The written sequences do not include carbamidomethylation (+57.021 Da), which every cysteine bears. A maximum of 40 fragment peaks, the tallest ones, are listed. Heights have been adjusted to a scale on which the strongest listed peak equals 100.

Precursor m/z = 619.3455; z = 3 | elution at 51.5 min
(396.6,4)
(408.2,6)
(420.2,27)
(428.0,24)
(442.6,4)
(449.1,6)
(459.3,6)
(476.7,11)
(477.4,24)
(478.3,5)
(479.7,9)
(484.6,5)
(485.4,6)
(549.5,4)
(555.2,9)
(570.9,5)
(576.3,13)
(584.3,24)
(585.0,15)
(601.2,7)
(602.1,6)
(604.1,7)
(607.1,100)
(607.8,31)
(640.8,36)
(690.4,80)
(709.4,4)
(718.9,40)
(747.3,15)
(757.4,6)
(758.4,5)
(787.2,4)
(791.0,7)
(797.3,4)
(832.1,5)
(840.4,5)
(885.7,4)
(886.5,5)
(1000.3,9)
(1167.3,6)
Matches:
  M[Oxidation]DKAKIHDIVLVGGSTR | good, 85%
Formula: C79H138N24O25S; Monoisotopic mass: 1854.9986 Da; Bonds covered: 8 of 16; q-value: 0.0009
Matched peaks:
(396.6,4) = ?
(408.2,6) = ?
(420.2,27) = y4
(428.0,24) = b11(3+)
(442.6,4) = ?
(449.1,6) = ?
(459.3,6) = y5-H2O
(476.7,11) = ?
(477.4,24) = y5
(478.3,5) = ?
(479.7,9) = b13(3+)
(484.6,5) = ?
(485.4,6) = ?
(549.5,4) = ?
(555.2,9) = ?
(570.9,5) = ?
(576.3,13) = y6
(584.3,24) = b10(2+)
(585.0,15) = ?
(601.2,7) = ?
(602.1,6) = ?
(604.1,7) = ?
(607.1,100) = ?
(607.8,31) = ?
(640.8,36) = b11(2+)
(690.4,80) = b12(2+)
(709.4,4) = ?
(718.9,40) = b13(2+)
(747.3,15) = b14(2+)
(757.4,6) = ?
(758.4,5) = ?
(787.2,4) = ?
(791.0,7) = b15(2+)
(797.3,4) = y15(2+)
(832.1,5) = ?
(840.4,5) = b7
(885.7,4) = ?
(886.5,5) = ?
(1000.3,9) = ?
(1167.3,6) = ?

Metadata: The sample analysed here came from Mus musculus. Conditions of this sample: run type: fraction series; material: testis; extract: phosphopeptides, SCX-IMAC enrichment; fraction: 6. Proteins were proteolysed with trypsin. Instrument: LTQ Orbitrap; fragmentation: CID. The fragment scans are low resolution (about ±0.5 m/z).